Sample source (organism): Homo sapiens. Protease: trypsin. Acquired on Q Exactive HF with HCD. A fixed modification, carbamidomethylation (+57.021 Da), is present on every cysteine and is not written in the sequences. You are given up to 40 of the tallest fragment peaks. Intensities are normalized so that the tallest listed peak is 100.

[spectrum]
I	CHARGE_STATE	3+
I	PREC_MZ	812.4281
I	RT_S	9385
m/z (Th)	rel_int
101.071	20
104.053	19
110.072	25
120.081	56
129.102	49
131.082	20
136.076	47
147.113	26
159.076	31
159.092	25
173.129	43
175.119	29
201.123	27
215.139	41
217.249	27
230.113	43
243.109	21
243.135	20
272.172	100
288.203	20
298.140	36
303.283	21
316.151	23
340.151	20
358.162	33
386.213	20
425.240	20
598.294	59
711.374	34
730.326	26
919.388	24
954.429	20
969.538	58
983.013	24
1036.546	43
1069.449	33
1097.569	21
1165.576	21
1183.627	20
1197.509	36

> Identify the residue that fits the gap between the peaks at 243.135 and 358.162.
It works out to 115.027, which fits aspartate (D) (residue mass 115.027).

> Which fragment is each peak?
y2 272.172; y5 598.294; y9 1036.546; a2 215.139; y6 711.374; b3 358.162; y1 175.119; y17(2+) 983.013; y10 1165.576; b2 243.135; immonium Q 101.071; y3 386.213; b3-18 340.151

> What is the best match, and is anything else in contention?
ELDILLQDTTKEPLDLPDNPR (0.99)

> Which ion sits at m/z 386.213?
Peak at m/z 386.213, assigned y3: the last 3 residues (NPR), charge 1+.

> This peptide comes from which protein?
Charged multivesicular body protein 7 (CHMP7, Q8WUX9), residues 383 to 403.

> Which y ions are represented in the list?
y1, y2, y3, y5, y6, y9, y10 and y17.

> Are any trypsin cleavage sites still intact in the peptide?
The count is 1, after K11.